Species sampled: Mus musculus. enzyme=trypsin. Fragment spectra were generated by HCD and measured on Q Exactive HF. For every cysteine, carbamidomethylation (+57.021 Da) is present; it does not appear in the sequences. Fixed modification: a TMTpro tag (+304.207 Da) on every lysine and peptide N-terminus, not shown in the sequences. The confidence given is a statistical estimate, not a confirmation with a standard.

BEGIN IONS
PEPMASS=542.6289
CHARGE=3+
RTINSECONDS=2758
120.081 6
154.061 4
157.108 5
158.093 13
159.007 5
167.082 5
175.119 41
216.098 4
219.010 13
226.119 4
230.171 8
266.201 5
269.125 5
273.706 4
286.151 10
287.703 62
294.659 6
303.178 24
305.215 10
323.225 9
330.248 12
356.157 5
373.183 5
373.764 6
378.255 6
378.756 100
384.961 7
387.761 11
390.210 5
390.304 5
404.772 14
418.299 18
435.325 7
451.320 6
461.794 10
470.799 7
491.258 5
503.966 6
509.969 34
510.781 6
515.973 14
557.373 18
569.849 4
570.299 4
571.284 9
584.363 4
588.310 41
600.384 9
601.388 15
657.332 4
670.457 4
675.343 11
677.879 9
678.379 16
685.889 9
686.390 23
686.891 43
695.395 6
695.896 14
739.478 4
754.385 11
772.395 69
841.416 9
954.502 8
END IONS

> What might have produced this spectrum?
LRLS[Phospho]PSPTSQR (confidence 0.99)

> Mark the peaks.
157.108,y1-H2O
158.093,y1-NH3
175.119,y1
216.098,SQ internal
286.151,y2-NH3
287.703,b2^2
294.659,y5^2
303.178,y2
305.215,tag ion
373.183,y3-NH3
378.756,b4-H3PO4^2
390.210,y3
390.304,a1
418.299,b1
470.799,b6-H3PO4^2
491.258,y4
509.969,prec-H3PO4^3
510.781,b6-H2O^2
557.373,b2-NH3
569.849,b8-H3PO4^2
570.299,y5-H2O
571.284,y5-NH3
588.310,y5
657.332,y6-H2O
670.457,b3-NH3
675.343,y6
754.385,y7-H2O
772.395,y7
841.416,y8-H3PO4
954.502,y9-H3PO4

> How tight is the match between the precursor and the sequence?
The computed m/z is 542.6280; the error is therefore +1.6 ppm.

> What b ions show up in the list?
b1 and b2.